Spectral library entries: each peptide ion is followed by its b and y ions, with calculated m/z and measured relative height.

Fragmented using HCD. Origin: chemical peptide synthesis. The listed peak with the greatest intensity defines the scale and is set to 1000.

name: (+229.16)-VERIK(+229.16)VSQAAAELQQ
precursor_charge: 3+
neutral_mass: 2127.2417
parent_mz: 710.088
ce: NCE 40
x: [147.076, 275.135, 307.695, 329.239, 458.281, 542.866, 592.400, 614.382, 635.916, 699.945, 727.466, 735.464, 770.982, 806.501, 871.022, 927.564]
intensity: [860, 116, 35, 105, 70, 93, 70, 35, 105, 604, 140, 802, 1000, 593, 535, 35]
ion: ["y1", "y2", "b3²⁺", "b1", "b2", "b5²⁺", "b6²⁺", "b3", "b7²⁺", "b8²⁺", "b4", "b9²⁺", "b10²⁺", "b11²⁺", "b12²⁺", "b13²⁺"]

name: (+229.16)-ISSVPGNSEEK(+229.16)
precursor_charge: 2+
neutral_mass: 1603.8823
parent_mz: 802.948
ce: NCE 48
x: [343.254, 376.276, 430.286, 505.318, 517.318, 616.387, 634.361, 721.393, 835.436, 892.457, 989.510]
intensity: [630, 420, 890, 190, 1000, 150, 60, 70, 30, 60, 180]
ion: ["b1", "y1", "b2", "y2", "b3", "b4", "y3", "y4", "y5", "y6", "y7"]

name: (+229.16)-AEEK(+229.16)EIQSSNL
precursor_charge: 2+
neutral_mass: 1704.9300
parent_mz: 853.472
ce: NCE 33
x: [246.145, 301.207, 333.177, 420.209, 430.250, 523.300, 548.267, 559.292, 579.842, 643.871, 661.352, 687.387, 730.904, 787.925, 916.550, 1045.593, 1147.652, 1158.677, 1276.695, 1286.736, 1373.768, 1405.737]
intensity: [100, 210, 30, 40, 220, 700, 40, 170, 500, 1000, 10, 540, 400, 690, 50, 120, 50, 80, 30, 60, 10, 30]
ion: ["y2", "b1", "y3", "y4", "b2", "b5²⁺", "y5", "b3", "b6²⁺", "b7²⁺", "y6", "b8²⁺", "b9²⁺", "b10²⁺", "b4", "b5", "y8", "b6", "y9", "b7", "b8", "y10"]

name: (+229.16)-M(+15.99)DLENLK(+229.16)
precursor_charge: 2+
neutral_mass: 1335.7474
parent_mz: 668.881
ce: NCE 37
x: [376.276, 377.206, 489.360, 492.233, 603.403, 605.317, 732.445, 734.359, 845.529, 848.402, 960.556]
intensity: [1000, 130, 410, 230, 680, 60, 360, 70, 620, 80, 380]
ion: ["y1", "b1", "y2", "b2", "y3", "b3", "y4", "b4", "y5", "b5", "y6"]

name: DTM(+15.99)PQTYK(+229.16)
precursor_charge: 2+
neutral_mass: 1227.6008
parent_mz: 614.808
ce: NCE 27
x: [217.082, 364.117, 376.276, 433.253, 506.770, 539.339, 640.387, 690.276, 768.445, 865.498]
intensity: [30, 250, 170, 870, 230, 200, 250, 30, 30, 1000]
ion: ["b2", "b3", "y1", "y5²⁺", "y6²⁺", "y2", "y3", "b6", "y4", "y5"]

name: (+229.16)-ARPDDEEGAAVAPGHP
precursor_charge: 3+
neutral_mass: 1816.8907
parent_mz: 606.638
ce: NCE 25
x: [116.071, 253.130, 310.151, 335.198, 392.711, 407.204, 457.232, 478.241, 521.754, 585.783, 621.302, 670.836, 706.354, 783.391, 851.921]
intensity: [98, 49, 49, 98, 171, 317, 49, 49, 49, 73, 244, 366, 1000, 512, 98]
ion: ["y1", "y2", "y3", "b4²⁺", "b5²⁺", "y4", "b6²⁺", "y5", "b7²⁺", "b9²⁺", "b10²⁺", "b11²⁺", "b12²⁺", "b14²⁺", "b15²⁺"]

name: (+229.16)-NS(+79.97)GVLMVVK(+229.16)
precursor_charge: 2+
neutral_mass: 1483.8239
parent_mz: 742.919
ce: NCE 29
x: [344.213, 376.276, 475.344, 511.211, 574.413, 667.301, 705.453, 780.385, 818.537, 911.426, 917.606, 974.627, 1010.494, 1109.563]
intensity: [300, 1000, 440, 320, 310, 450, 310, 190, 470, 120, 60, 560, 120, 170]
ion: ["b1", "y1", "y2", "b2", "y3", "b4", "y4", "b5", "y5", "b6", "y6", "y7", "b7", "b8"]